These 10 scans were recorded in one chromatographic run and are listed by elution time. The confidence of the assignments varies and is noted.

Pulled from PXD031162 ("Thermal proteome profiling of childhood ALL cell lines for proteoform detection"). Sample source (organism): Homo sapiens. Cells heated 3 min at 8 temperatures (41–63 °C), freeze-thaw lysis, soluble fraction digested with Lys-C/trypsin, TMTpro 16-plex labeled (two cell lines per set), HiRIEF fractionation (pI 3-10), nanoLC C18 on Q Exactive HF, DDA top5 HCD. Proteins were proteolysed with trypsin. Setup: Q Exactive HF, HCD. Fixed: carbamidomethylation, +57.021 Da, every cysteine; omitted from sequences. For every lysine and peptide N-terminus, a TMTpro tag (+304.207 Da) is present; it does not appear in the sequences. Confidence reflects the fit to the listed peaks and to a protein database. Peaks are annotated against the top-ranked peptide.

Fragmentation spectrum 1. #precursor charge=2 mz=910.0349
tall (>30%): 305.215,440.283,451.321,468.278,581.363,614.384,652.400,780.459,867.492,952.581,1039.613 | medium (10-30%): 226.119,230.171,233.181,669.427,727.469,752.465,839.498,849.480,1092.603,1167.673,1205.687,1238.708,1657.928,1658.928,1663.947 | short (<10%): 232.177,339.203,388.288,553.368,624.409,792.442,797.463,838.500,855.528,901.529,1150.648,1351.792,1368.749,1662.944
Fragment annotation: 226.119 -> internal PQ; 305.215 -> whole tag; 339.203 -> internal PQL; 440.283 -> a1; 451.321 -> y1; 468.278 -> b1; 553.368 -> a2; 581.363 -> b2; 614.384 -> y2; 624.409 -> a3; 652.400 -> b3; 727.469 -> y3; 752.465 -> a4; 780.459 -> b4; 838.500 -> y4-NH3; 839.498 -> a5; 849.480 -> b5-H2O; 855.528 -> y4; 867.492 -> b5; 901.529 -> prec-NH3(2+); 952.581 -> y5; 1039.613 -> y6; 1092.603 -> b7; 1150.648 -> y7-NH3; 1167.673 -> y7; 1205.687 -> b8; 1238.708 -> y8; 1351.792 -> y9; 1368.749 -> b9
Ranked matches:
#1 YLAQSPQLYK [0.99]
Modifications: only the fixed ones; Precursor mass error: +0.9 ppm; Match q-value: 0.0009; Measured neutral mass: 1818.055 Da; Specificity: one end was not made by the enzyme; Stretches of unproven order: none

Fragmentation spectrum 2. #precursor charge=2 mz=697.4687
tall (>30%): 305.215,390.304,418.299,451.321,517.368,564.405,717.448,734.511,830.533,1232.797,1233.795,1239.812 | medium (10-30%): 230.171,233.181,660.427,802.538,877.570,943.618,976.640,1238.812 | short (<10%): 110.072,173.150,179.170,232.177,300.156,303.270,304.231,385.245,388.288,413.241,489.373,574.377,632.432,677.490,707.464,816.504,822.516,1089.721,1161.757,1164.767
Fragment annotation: 300.156 -> internal VE[Methyl]G; 305.215 -> whole tag; 390.304 -> a1; 413.241 -> internal VE[Methyl]GI; 418.299 -> b1; 451.321 -> y1; 489.373 -> a2; 517.368 -> b2; 564.405 -> y2; 632.432 -> a3; 660.427 -> b3; 677.490 -> y3; 717.448 -> b4; 734.511 -> y4; 802.538 -> a5; 830.533 -> b5; 877.570 -> y5; 943.618 -> b6; 976.640 -> y6
Ranked matches:
#1 IVE[Methyl]GILK [0.90]
Modifications: methylation on E3; Precursor mass error: +1.9 ppm; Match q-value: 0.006; Measured neutral mass: 1392.923 Da; Stretches of unproven order: none

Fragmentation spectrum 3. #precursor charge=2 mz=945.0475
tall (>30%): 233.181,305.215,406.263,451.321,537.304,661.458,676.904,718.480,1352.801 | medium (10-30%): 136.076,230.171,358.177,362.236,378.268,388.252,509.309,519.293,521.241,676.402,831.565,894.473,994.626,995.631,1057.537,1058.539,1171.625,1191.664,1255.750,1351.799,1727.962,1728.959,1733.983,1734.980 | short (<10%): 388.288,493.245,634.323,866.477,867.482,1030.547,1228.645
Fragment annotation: 136.076 -> imm Y; 305.215 -> whole tag; 358.177 -> internal PPY; 378.268 -> a1; 406.263 -> b1; 451.321 -> y1; 509.309 -> a2; 519.293 -> b2-H2O; 521.241 -> internal PPYY; 537.304 -> b2; 634.323 -> internal PPYYL; 661.458 -> y3; 676.402 -> y9(2+); 676.904 -> y9(2+) isotope; 718.480 -> y4; 831.565 -> y5; 866.477 -> a5; 867.482 -> a5 isotope; 894.473 -> b5; 994.626 -> y6; 995.631 -> y6 isotope; 1057.537 -> b6; 1058.539 -> b6 isotope; 1351.799 -> y9; 1352.801 -> y9 isotope
Ranked matches:
#1 TMPPYYLGPLK selected as M+1 [0.90]
Modifications: only the fixed ones; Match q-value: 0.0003; Measured neutral mass: 1888.080 Da (M+1 peak); Stretches of unproven order: P3-Y5, P9-L10

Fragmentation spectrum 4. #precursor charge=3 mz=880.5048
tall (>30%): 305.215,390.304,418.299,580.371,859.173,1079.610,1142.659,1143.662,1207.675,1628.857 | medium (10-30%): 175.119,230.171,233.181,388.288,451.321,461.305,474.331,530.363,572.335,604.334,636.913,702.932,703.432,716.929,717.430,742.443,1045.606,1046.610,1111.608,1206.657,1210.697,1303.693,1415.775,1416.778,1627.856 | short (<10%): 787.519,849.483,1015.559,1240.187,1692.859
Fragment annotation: 175.119 -> y1; 305.215 -> whole tag; 390.304 -> a1; 418.299 -> b1; 474.331 -> b3(2+); 580.371 -> b5(2+); 636.913 -> b6(2+); 716.929 -> b7(2+); 717.430 -> b7(2+) isotope; 742.443 -> internal PKPD; 849.483 -> y7-CH4SO; 1015.559 -> internal PKPDLC; 1045.606 -> y9-CH4SO; 1046.610 -> y9-CH4SO isotope; 1142.659 -> y10-CH4SO; 1143.662 -> y10-CH4SO isotope; 1206.657 -> y10; 1415.775 -> y12-CH4SO; 1416.778 -> y12-CH4SO isotope; 1627.856 -> y14-CH4SO; 1628.857 -> y14-CH4SO isotope
Ranked matches:
#1 LPKPDLCPPVLYTLM[Oxidation]TR selected as M+1 [0.80]
Measured neutral mass: 2638.493 Da (M+1 peak)

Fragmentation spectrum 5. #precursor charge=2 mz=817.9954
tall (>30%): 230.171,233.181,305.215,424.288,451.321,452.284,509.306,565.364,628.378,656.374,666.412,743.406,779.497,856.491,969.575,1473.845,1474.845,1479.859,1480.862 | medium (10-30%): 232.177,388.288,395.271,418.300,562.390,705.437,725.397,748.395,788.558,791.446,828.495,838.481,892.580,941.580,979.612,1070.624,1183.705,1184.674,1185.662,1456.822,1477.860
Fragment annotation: 305.215 -> whole tag; 424.288 -> a1; 451.321 -> y1; 452.284 -> b1; 509.306 -> b2; 565.364 -> y2; 628.378 -> a3; 656.374 -> b3; 666.412 -> y3; 725.397 -> b4-H2O; 743.406 -> b4; 779.497 -> y4; 828.495 -> a5; 838.481 -> b5-H2O; 856.491 -> b5; 892.580 -> y5; 941.580 -> a6; 969.575 -> b6; 979.612 -> y6; 1070.624 -> b7; 1183.705 -> y8; 1184.674 -> b8
Ranked matches:
#1 FGFSLITNK [0.99]
Modifications: only the fixed ones; Precursor mass error: +4.5 ppm; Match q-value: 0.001; Measured neutral mass: 1633.976 Da; Specificity: one end was not made by the enzyme; Stretches of unproven order: none

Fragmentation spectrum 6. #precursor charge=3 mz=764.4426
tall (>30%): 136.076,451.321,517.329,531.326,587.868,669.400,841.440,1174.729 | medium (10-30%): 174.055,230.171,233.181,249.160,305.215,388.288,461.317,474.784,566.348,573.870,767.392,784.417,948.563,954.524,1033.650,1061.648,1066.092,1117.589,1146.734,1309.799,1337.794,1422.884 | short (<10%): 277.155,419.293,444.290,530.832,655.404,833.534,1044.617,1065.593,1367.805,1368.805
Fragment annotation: 136.076 -> imm Y; 249.160 -> internal LY-CO; 277.155 -> internal LY; 305.215 -> whole tag; 451.321 -> y1; 461.317 -> b1; 474.784 -> b6(2+); 531.326 -> b7(2+); 566.348 -> y2; 587.868 -> b8(2+); 669.400 -> b9(2+); 767.392 -> y3-NH3; 784.417 -> y3; 841.440 -> y4; 948.563 -> b6; 954.524 -> y5; 1033.650 -> a7; 1044.617 -> b7-NH3; 1061.648 -> b7; 1117.589 -> y6; 1146.734 -> a8; 1174.729 -> b8; 1309.799 -> a9; 1337.794 -> b9
Ranked matches:
#1 RPFGVSLLYIGW[Dioxidation]DK [0.90]
Modifications: dioxidation on W12; Precursor mass error: +3.9 ppm; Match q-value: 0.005; Measured neutral mass: 2290.306 Da; Stretches of unproven order: P2-S6

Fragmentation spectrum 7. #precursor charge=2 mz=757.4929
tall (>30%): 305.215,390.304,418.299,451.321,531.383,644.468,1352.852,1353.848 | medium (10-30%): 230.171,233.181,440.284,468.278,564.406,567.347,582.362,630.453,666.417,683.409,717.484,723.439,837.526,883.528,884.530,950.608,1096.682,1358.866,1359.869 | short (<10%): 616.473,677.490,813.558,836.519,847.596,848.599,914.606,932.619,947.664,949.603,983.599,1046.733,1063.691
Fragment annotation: 305.215 -> whole tag; 390.304 -> a1; 418.299 -> b1; 451.321 -> y1; 531.383 -> b2; 582.362 -> y2; 630.453 -> b3; 683.409 -> y3; 717.484 -> b4; 883.528 -> y5; 884.530 -> y5 isotope
Ranked matches:
#1 ILVSLTMK selected as M+1 [0.99]
Modifications: only the fixed ones; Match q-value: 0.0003; Measured neutral mass: 1512.971 Da (M+1 peak); Stretches of unproven order: none

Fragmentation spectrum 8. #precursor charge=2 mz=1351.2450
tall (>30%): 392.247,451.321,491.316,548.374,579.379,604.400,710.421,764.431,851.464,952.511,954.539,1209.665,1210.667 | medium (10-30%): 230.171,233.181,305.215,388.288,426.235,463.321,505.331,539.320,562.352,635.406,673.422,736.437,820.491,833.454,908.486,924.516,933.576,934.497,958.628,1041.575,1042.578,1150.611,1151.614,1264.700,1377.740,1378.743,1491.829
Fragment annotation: 305.215 -> whole tag; 392.247 -> b1; 426.235 -> internal PTIN; 451.321 -> y1; 463.321 -> a2; 491.316 -> b2; 539.320 -> internal PTINI; 562.352 -> y2-NH3; 579.379 -> y2; 604.400 -> b3; 710.421 -> y3; 736.437 -> a4; 764.431 -> b4; 833.454 -> b5-H2O; 851.464 -> b5; 924.516 -> a6; 934.497 -> b6-H2O; 952.511 -> b6; 954.539 -> y5; 1041.575 -> y6; 1042.578 -> y6 isotope; 1150.611 -> b8; 1151.614 -> b8 isotope; 1209.665 -> y8; 1210.667 -> y8 isotope; 1377.740 -> b10; 1378.743 -> b10 isotope
Ranked matches:
#1 SVLCSTPTINIPASPFMQK selected as M+2 [0.90]
#2 SVLCSTPTIN[Deamidated]IPASPFMQK selected as M+1 [0.05]
Modifications: only the fixed ones; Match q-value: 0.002; Measured neutral mass: 2700.475 Da (M+2 peak); Stretches of unproven order: P7-T8, I9-N10, P12-A13, P15-F16

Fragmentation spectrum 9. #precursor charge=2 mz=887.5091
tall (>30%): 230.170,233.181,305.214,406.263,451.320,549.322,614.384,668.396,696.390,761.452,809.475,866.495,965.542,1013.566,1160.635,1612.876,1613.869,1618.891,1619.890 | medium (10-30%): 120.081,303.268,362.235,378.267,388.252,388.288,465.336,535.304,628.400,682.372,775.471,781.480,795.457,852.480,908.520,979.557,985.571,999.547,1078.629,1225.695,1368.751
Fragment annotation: 120.081 -> imm F; 305.214 -> whole tag; 378.267 -> a1; 406.263 -> b1; 451.320 -> y1; 549.322 -> b2; 614.384 -> y2; 668.396 -> a3; 696.390 -> b3; 761.452 -> y3; 781.480 -> a4; 809.475 -> b4; 866.495 -> b5; 908.520 -> y4; 965.542 -> y5; 985.571 -> a6; 1013.566 -> b6; 1078.629 -> y6; 1160.635 -> b7; 1225.695 -> y7; 1368.751 -> y8
Ranked matches:
#1 TE[Methyl]FLGFFYK [0.90]
Modifications: methylation on E2; Precursor mass error: +2.1 ppm; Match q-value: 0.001; Measured neutral mass: 1773.004 Da; Stretches of unproven order: none

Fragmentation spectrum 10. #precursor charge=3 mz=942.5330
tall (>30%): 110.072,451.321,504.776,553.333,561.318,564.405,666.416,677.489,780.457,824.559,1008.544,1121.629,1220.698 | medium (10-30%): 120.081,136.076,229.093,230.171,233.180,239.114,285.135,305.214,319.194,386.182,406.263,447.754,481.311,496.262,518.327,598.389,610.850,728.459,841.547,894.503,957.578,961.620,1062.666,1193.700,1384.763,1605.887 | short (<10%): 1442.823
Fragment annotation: 110.072 -> imm H; 120.081 -> imm F; 136.076 -> imm Y; 229.093 -> internal NN; 239.114 -> internal TH; 285.135 -> internal HF; 305.214 -> whole tag; 386.182 -> internal THF; 406.263 -> b1; 451.321 -> y1; 481.311 -> y5(2+); 553.333 -> b2; 564.405 -> y2; 666.416 -> b3; 677.489 -> y3; 780.457 -> b4; 824.559 -> y4; 894.503 -> b5; 961.620 -> y5; 1008.544 -> b6; 1062.666 -> y6; 1121.629 -> b7; 1193.700 -> y7; 1220.698 -> b8
Ranked matches:
#1 TFLNNNIVYTFMTHFLLK selected as M+1 [0.99]
Modifications: only the fixed ones; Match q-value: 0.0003; Measured neutral mass: 2824.577 Da (M+1 peak); Stretches of unproven order: Y9-F11